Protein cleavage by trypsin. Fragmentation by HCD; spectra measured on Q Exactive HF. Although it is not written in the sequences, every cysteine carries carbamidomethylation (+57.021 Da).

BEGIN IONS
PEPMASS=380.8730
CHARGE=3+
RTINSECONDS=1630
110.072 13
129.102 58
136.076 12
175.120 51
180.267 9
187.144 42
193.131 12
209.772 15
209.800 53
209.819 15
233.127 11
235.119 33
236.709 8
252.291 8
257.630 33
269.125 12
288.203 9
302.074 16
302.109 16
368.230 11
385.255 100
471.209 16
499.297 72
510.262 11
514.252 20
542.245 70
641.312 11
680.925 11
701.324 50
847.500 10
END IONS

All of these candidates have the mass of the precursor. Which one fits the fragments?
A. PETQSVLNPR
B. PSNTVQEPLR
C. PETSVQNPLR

Answer: C

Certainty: secure
Peak identities: 175.120 y(1), 193.131 y(3)++, 288.203 y(2), 368.230 y(3)-NH3, 385.255 y(3), 499.297 y(4), 514.252 b(5)